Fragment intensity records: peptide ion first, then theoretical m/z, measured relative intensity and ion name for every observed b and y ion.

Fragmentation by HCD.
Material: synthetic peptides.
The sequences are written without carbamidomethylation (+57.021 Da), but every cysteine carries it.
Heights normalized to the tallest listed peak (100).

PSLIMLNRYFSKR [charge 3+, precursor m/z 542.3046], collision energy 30
175.119	12	y1+
185.092	14	b2+
298.176	10	b3+
303.214	1	y2+
390.246	1	y3+
411.260	3	b4+
428.743	1	y6++
485.764	5	y7++
537.314	2	y4+
542.301	100	b5+
542.307	100	y8++
607.827	36	y9++
664.369	44	y10++
700.378	2	y5+
720.911	52	y11++
725.897	1	b12++
764.427	95	y12++
769.428	6	b7+
856.479	1	y6+
970.522	1	y7+

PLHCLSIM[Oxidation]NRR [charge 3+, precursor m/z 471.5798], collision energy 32
166.114	34	y2++
175.119	100	y1+
211.144	32	b2+
223.135	3	y3++
331.220	44	y2+
348.203	14	b3+
396.711	7	y6++
453.253	25	y7++
533.268	90	y8++
541.760	4	b9++
601.798	92	y9++
658.340	35	y10++

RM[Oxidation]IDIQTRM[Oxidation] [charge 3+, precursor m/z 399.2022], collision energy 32
152.576	2	b2++
166.053	8	y1+
212.105	2	y3++
266.631	7	b4++
304.144	24	b2+
322.154	4	y2+
387.202	4	b6++
417.228	19	b3+
423.202	39	y3+
532.255	100	b4+
551.261	28	y4+
645.339	11	b5+
664.345	5	y5+

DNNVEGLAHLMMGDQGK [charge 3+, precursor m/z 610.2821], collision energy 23
147.113	1	y1+
204.134	1	y2+
230.077	24	b2+
332.193	3	y3+
344.120	17	b3+
443.188	15	b4+
504.241	4	y5+
508.736	5	y9++
544.255	8	y10++
572.231	2	b5+
600.797	4	y11++
629.308	43	y12++
635.282	6	y6+
693.829	100	y13++
743.363	36	y14++
766.322	5	y7+
800.385	36	y15++
879.406	3	y8+
1016.465	1	y9+
1087.502	1	y10+